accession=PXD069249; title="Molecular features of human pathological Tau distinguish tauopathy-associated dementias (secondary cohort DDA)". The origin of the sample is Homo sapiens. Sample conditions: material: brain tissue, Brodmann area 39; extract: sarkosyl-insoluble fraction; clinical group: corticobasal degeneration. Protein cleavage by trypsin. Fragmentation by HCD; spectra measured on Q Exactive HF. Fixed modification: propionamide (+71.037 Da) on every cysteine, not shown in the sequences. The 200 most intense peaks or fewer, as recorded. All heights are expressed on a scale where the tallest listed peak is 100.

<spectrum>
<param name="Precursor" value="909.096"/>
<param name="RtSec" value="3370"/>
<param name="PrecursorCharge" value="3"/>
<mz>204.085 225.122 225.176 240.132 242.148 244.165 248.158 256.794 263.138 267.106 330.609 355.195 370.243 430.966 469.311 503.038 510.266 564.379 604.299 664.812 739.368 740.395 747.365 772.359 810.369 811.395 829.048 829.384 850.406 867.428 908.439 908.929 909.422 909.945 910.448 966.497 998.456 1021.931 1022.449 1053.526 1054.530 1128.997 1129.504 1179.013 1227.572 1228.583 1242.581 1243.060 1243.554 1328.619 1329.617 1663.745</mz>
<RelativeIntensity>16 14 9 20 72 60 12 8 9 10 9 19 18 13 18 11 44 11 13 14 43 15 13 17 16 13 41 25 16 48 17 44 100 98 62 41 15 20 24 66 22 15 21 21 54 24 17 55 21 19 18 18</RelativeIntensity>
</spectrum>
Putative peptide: IQKVDVYDEGSYTCSVQTQHEPK
ID confidence: 99%
Calculated mass: 2724.2701 Da
Matched intensity: 45%
Cleavages seen: 12 of 22
Protein: Limbic system-associated membrane protein (LSAMP, Q13449)
Species: Homo sapiens
Measured neutral mass: 2724.266 Da
Stretches of unproven order: I1-Q2, D5-V6, Y7-Y12, T18-Q19, H20-E21, P22-K23
Annotated peaks: y2 = 244.165, y4 = 510.266, y6 = 739.368, y7 = 867.428, y8 = 966.497, y9 = 1053.526, y10 = 1227.572, y11 = 1328.619, y11^2 = 664.812, y17^2 = 1021.931, b2 = 242.148, b3 = 370.243, b4 = 469.311, y3-18 = 355.195, y7-17 = 850.406, b2-17 = 225.122, int(VY) = 263.138, int(HE) = 267.106, y9 13C = 1054.530, y10 13C = 1228.583, y11 13C = 1329.617